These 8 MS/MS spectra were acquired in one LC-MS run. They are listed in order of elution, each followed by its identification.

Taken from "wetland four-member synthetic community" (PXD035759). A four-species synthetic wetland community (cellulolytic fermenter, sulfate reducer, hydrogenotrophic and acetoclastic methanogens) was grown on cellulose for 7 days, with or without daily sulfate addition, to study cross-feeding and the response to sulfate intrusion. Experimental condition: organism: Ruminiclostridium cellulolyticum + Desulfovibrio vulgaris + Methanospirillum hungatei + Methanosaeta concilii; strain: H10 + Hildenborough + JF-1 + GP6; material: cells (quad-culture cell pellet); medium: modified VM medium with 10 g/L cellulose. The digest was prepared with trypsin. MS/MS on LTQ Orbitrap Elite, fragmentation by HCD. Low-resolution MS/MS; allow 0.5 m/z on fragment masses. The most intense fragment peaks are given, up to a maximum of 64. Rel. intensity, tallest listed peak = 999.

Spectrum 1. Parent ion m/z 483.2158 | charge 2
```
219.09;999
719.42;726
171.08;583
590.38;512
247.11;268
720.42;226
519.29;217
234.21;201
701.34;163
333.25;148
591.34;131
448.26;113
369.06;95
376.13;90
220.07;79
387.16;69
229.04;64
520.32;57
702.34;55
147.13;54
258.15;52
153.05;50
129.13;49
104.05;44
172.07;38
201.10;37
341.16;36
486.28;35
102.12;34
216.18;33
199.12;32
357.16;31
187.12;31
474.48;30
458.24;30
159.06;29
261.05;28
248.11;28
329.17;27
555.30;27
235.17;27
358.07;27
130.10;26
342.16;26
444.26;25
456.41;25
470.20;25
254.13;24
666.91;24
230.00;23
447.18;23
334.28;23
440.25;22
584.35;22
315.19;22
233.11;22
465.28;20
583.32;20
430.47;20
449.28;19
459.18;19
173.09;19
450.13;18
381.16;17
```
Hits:
1. DMEAADVSK [0.99]
Elemental formula: C38H64N10O17S; Source protein: SLH domain-containing protein (Ccel_3398, B8I1Q1); Protein positions: 80-88; Taxon: Ruminiclostridium cellulolyticum
Peak annotations:
219.09	a2
719.42	y7
590.38	y6
247.11	b2
720.42	y7 isotope
519.29	y5
234.21	y2
701.34	y7-H2O
333.25	y3
591.34	y6 isotope
448.26	y4
376.13	b3
229.04	b2-H2O
520.32	y5 isotope
147.13	y1
129.13	y1-H2O
104.05	immonium M
447.18	b4
315.19	y3-H2O
449.28	y4 isotope

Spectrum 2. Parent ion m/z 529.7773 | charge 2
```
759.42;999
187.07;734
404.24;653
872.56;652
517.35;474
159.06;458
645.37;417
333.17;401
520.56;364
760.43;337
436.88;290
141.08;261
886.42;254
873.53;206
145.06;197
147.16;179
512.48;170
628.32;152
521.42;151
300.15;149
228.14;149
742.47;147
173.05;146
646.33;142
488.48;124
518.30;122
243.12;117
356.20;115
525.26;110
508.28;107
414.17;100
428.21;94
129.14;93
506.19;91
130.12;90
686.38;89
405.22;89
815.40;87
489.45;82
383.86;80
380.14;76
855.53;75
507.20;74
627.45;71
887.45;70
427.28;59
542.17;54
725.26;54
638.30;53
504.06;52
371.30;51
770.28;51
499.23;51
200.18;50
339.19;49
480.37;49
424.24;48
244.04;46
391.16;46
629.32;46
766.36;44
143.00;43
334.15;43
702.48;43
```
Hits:
1. GELNQIAGEK [0.99]
Elemental formula: C44H75N13O17; Source protein: Peptidase M23 (Ccel_2905, B8I899); Protein positions: 39-48; Taxon: Ruminiclostridium cellulolyticum
Peak annotations:
759.42	y7
187.07	b2
404.24	y4
872.56	y8
517.35	y5
159.06	a2
645.37	y6
333.17	y3
520.56	prec-H2O++
760.43	y7 isotope
436.88	y8++
873.53	y8 isotope
147.16	y1
628.32	y6-NH3
300.15	b3
646.33	y6 isotope
518.30	y5 isotope
525.26	b5-NH3
414.17	b4
129.14	y1-H2O
405.22	y4 isotope
380.14	y7++
855.53	y8-NH3
542.17	b5
638.30	b6-NH3
499.23	y5-H2O
629.32	y6-NH3 isotope
766.36	b8-NH3

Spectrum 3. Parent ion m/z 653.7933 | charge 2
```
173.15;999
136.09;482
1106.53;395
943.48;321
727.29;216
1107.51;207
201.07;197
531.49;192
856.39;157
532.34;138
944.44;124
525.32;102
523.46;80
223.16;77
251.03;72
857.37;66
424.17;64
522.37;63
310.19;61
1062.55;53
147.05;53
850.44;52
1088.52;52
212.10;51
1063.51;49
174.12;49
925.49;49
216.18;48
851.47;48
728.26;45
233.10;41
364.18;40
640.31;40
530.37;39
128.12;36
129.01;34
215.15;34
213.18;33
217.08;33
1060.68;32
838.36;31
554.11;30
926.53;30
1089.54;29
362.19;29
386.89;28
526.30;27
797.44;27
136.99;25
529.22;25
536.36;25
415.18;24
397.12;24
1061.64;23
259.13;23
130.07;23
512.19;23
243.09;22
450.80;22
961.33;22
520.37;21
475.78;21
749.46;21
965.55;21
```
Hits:
1. SIYSESDTNYK [0.99]
Elemental formula: C56H83N13O23; Source protein: Copper amine oxidase-like N-terminal domain-containing protein (Ccel_3032, B8I8Z2); Protein positions: 144-154; Taxon: Ruminiclostridium cellulolyticum
Peak annotations:
173.15	a2
136.09	immonium Y
1106.53	y9
943.48	y8
727.29	y6
1107.51	y9 isotope
201.07	b2
856.39	y7
944.44	y8 isotope
525.32	y4
857.37	y7 isotope
424.17	y3
310.19	y2
147.05	y1
1088.52	y9-H2O
925.49	y8-H2O
728.26	y6 isotope
640.31	y5
838.36	y7-H2O
526.30	y4 isotope

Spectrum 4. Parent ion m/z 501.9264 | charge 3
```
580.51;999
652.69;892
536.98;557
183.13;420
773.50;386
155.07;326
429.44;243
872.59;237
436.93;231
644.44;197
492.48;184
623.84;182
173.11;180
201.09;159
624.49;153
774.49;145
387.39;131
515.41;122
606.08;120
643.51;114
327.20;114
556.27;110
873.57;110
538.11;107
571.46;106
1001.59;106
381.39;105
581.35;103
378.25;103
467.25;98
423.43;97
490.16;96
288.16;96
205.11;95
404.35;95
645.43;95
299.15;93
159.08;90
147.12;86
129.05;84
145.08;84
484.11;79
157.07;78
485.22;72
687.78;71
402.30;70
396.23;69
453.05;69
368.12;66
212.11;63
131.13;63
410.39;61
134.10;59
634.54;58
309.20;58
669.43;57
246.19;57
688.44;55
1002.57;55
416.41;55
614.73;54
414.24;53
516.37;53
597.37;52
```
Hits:
1. EAGSSAEVEELRVK [0.99]
Elemental formula: C62H106N18O25; Source protein: Phenylalanine--tRNA ligase alpha subunit (pheS, B8I1X0); Protein positions: 18-31; Taxon: Ruminiclostridium cellulolyticum
Peak annotations:
580.51	y10++
652.69	y12++
536.98	y9++
183.13	b2-H2O
773.50	y6
872.59	y7
436.93	y7++
644.44	y5
492.48	y8-H2O++
623.84	y11++
173.11	a2
201.09	b2
774.49	y6 isotope
387.39	y6++ or y10+++
515.41	y4
643.51	y12-H2O++
327.20	b4-H2O
873.57	y7 isotope
571.46	y10-H2O++
1001.59	y8
645.43	y5 isotope
147.12	y1
687.78	y13++
402.30	y3
246.19	y2
1002.57	y8 isotope
414.24	b5-H2O
516.37	y4 isotope

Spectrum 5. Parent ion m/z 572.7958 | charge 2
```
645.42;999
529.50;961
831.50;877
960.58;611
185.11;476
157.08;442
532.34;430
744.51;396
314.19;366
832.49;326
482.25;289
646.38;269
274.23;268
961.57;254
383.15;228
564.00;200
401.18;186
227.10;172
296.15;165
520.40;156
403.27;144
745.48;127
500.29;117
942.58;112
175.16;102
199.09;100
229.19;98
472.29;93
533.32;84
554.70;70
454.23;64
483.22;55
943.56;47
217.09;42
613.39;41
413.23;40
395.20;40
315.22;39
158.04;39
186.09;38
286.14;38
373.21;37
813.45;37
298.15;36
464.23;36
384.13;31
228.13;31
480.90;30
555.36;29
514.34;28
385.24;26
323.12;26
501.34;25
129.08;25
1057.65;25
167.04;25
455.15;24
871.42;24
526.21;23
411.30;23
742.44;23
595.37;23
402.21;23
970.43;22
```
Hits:
1. SPESVIEEVR [0.99]
Elemental formula: C48H81N13O19; Source protein: Radical SAM domain protein (Ccel_2351, B8I5E9); Protein positions: 204-213; Taxon: Ruminiclostridium cellulolyticum
Peak annotations:
645.42	y5
529.50	y9++
831.50	y7
960.58	y8
185.11	b2
157.08	a2
532.34	y4
744.51	y6
314.19	b3
832.49	y7 isotope
482.25	b5-H2O
646.38	y5 isotope
274.23	y2
961.57	y8 isotope
383.15	b4-H2O
564.00	prec-H2O++
401.18	b4
296.15	b3-H2O
520.40	y9-H2O++
403.27	y3
745.48	y6 isotope
500.29	b5
942.58	y8-H2O
175.16	y1
533.32	y4 isotope
483.22	b5-H2O isotope
613.39	b6
286.14	a3
373.21	a4
813.45	y7-H2O
384.13	b4-H2O isotope
480.90	y8++
514.34	y4-H2O
501.34	b5 isotope
1057.65	y9
167.04	b2-H2O
871.42	b8
742.44	b7
595.37	b6-H2O
402.21	b4 isotope
970.43	b9

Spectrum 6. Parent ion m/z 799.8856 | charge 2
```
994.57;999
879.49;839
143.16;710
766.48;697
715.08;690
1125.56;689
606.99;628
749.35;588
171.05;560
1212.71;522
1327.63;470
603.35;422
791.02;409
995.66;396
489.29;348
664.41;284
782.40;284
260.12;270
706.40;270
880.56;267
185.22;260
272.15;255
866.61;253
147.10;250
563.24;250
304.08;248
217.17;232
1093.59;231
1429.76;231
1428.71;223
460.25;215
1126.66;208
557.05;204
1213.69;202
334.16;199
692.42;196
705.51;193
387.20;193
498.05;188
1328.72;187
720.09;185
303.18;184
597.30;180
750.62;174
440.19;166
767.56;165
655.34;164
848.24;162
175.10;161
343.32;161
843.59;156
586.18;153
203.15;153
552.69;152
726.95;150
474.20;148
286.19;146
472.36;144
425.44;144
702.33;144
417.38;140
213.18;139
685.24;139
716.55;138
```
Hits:
1. GLTDSMDLYNWRK [0.99]
Elemental formula: C70H107N19O22S; Source protein: Phage tail region protein (Ccel_1502, B8I228); Protein positions: 68-80; Taxon: Ruminiclostridium cellulolyticum
Peak annotations:
994.57	y7
879.49	y6
143.16	a2
766.48	y5
715.08	y11++
1125.56	y8
606.99	y9++
749.35	y5-NH3
171.05	b2
1212.71	y9
1327.63	y10
603.35	y4
791.02	prec-H2O++
995.66	y7 isotope
489.29	y3
664.41	y10++
880.56	y6 isotope
272.15	b3
147.10	y1
563.24	y8++
1429.76	y11 isotope
1428.71	y11
1126.66	y8 isotope
1213.69	y9 isotope
387.20	b4
498.05	y7++
1328.72	y10 isotope
303.18	y2
440.19	y6++
767.56	y5 isotope
726.95	b12++
474.20	b5
286.19	y2-NH3
472.36	y3-NH3
702.33	b7-H2O

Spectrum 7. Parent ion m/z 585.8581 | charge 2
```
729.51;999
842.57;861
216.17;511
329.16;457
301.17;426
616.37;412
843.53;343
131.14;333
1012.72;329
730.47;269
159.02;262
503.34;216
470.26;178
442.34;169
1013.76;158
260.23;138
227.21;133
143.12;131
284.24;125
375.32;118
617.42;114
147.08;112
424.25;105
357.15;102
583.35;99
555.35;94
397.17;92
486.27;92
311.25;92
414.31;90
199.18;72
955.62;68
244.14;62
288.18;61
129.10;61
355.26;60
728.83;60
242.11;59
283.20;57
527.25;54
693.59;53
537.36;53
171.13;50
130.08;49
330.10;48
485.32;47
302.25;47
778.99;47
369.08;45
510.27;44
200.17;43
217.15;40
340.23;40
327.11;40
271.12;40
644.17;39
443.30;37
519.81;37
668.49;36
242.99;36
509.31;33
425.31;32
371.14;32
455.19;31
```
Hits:
1. SAGLILIQDIK [0.99]
Elemental formula: C53H95N13O16; Source protein: ABC transporter related (Ccel_1986, B8I3J1); Protein positions: 351-361; Taxon: Ruminiclostridium cellulolyticum
Peak annotations:
729.51	y6
842.57	y7
216.17	b3
329.16	b4
301.17	a4
616.37	y5
843.53	y7 isotope
131.14	a2
1012.72	y9
730.47	y6 isotope
159.02	b2
503.34	y4
442.34	b5
1013.76	y9 isotope
260.23	y2
375.32	y3
617.42	y5 isotope
147.08	y1
424.25	b5-H2O
357.15	y3-H2O
555.35	b6
486.27	y4-NH3
311.25	b4-H2O
414.31	a5
955.62	y8
129.10	y1-H2O
537.36	b6-H2O
485.32	y4-H2O
443.30	b5 isotope
668.49	b7
425.31	b5-H2O isotope

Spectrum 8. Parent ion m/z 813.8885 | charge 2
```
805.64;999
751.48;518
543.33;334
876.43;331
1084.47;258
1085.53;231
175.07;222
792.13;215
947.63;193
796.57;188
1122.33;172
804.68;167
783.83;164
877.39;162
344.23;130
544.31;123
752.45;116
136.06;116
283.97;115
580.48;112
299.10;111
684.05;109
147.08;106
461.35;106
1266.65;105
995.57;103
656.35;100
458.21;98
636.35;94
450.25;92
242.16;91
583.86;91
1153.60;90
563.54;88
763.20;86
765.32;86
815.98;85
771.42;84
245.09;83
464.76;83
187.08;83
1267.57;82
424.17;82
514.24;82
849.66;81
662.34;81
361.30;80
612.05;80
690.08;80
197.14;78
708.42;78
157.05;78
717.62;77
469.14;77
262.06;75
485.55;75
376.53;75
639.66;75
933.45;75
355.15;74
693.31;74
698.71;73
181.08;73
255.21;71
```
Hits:
1. RGLTDSMDLYNWR [0.90]
Elemental formula: C70H107N21O22S; Source protein: Phage tail region protein (Ccel_1502, B8I228); Protein positions: 67-79; Taxon: Ruminiclostridium cellulolyticum
Peak annotations:
751.48	y5
543.33	b5
876.43	b8
1084.47	y8
175.07	y1
877.39	b8 isotope
344.23	y2-NH3
544.31	b5 isotope
752.45	y5 isotope
136.06	immonium Y
1266.65	b11
458.21	y3-NH3
1267.57	b11 isotope
361.30	y2
197.14	b2-NH3
157.05	y1-H2O